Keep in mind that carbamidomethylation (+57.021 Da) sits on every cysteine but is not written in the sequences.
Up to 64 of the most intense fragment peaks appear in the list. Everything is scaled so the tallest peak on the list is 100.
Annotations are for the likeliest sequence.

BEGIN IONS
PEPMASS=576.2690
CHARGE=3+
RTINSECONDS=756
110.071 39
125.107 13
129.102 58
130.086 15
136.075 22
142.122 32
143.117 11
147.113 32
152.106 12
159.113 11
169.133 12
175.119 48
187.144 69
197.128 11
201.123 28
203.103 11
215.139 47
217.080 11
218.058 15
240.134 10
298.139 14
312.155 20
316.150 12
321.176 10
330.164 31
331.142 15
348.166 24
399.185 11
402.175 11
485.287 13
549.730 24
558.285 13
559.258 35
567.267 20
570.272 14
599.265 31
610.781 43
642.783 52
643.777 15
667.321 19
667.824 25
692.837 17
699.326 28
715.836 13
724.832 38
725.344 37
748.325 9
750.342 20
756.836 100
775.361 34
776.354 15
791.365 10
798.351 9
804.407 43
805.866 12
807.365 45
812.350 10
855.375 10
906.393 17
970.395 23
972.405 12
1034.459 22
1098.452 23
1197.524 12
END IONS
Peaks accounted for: y1 = 147.113; y6 = 855.375; y7 = 970.395; y8 = 1098.452; y8 2+ = 549.730; y9 = 1197.524; y9 2+ = 599.265; y10 2+ = 642.783; y11 2+ = 699.326; y12 2+ = 756.836; y13 2+ = 807.365; b2 = 215.139; b3 = 330.164; y1-H2O = 129.102; y1-NH3 = 130.086; y6-CH4SO = 791.365; y7-CH4SO = 906.393; y8-CH4SO = 1034.459; y9-CH4SO 2+ = 567.267; y10-CH4SO 2+ = 610.781; y11-CH4SO 2+ = 667.321; y12-CH4SO 2+ = 724.832; y12-NH3 2+ = 748.325; y13-CH4SO 2+ = 775.361; y13-H2O 2+ = 798.351; b2-H2O = 197.128; b3-H2O = 312.155; a2 = 187.144; parent-H2O 3+ = 570.272; int(DLS-H2O) = 298.139; int(DLS) = 316.150; y11-CH4SO 2+ M+1 = 667.824
Possible sequences:
1) LTDLSVQDEEM(ox)M(ox)RK | 0.99
Mods: oxidation on M11 and oxidation on M12 | Monoisotopic mass: 1725.7913 Da | Mass error: -3.6 ppm | Matched intensity: 61% | Backbone bonds with an ion: 9 of 13 | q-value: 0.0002 | Neutral mass: 1725.785 Da | Order taken from the database: E9-R13

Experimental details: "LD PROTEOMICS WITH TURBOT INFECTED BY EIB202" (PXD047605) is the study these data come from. Taxon: Scophthalmus maximus. Recorded for this sample: material: liver lipid droplets; time: 48 hours post-injection; treatment: PBS injection (control). Proteolysis was carried out with trypsin. Instrument: Q Exactive HF, HCD.